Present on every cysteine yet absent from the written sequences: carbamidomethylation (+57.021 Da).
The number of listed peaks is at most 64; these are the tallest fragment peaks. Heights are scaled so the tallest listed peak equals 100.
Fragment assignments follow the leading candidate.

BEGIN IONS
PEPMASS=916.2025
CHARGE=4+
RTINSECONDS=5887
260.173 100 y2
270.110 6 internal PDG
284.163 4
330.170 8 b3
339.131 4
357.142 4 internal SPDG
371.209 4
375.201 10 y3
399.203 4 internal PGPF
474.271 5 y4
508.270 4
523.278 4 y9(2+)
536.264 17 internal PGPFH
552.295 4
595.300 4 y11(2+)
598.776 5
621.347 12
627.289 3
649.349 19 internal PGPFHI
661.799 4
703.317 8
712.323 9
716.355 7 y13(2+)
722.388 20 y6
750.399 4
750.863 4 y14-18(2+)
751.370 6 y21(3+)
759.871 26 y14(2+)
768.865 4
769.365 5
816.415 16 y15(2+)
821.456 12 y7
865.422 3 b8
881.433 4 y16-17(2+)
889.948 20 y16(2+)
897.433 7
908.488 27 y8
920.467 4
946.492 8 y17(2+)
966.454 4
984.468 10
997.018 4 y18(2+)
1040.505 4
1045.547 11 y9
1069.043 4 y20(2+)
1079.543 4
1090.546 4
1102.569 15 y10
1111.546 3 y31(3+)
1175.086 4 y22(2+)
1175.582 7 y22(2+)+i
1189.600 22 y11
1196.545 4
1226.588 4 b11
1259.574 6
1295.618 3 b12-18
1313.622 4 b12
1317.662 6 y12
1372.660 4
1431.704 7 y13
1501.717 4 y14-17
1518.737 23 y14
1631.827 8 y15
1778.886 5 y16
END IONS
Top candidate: TDLPGPFHITM(+15.99)SPDGSTLFISNQSGHSVTFVDAR(+14.02)
Confidence in the match: 0.80

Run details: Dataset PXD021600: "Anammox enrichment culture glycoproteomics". Species listed for the study: Candidatus Kuenenia stuttgartensis and Candidatus Brocadia sapporoensis. Conditions of this sample: material: enrichment culture biomass. Proteolysis was carried out with trypsin. Tandem mass spectra were obtained on Q Exactive by means of HCD fragmentation.